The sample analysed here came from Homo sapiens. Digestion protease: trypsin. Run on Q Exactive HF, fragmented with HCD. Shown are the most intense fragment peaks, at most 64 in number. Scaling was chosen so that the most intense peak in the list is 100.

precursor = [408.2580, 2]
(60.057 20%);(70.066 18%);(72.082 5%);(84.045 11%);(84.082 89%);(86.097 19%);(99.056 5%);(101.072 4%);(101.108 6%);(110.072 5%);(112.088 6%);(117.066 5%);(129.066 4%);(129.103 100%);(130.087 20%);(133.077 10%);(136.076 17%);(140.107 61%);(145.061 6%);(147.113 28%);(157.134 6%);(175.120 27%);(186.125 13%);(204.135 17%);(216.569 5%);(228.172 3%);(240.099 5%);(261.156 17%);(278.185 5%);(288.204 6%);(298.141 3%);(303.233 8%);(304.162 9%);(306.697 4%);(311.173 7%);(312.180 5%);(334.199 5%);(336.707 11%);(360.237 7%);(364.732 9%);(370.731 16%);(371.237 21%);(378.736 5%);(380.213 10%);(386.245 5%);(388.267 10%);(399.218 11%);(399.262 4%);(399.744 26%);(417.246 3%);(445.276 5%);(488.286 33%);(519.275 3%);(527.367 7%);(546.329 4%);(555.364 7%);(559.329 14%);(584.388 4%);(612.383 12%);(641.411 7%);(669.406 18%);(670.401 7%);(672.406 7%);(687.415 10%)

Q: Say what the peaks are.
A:
- y1, 147.113
- y2, 204.135
- y3, 261.156
- y5, 445.276
- y7, 687.415
- b3, 371.237
- b5, 555.364
- b5^2, 278.185
- b6, 612.383
- b6^2, 306.697
- b7, 669.406
- y1-18, 129.103
- y1-17, 130.087
- y2-18, 186.125
- a1, 101.108
- a5, 527.367
- a6, 584.388
- a7, 641.411
- precursor-17^2, 399.744
- K-17 immonium, 84.082
- L/I immonium, 86.097

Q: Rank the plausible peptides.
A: KKNLAGGK [very strong, 99%]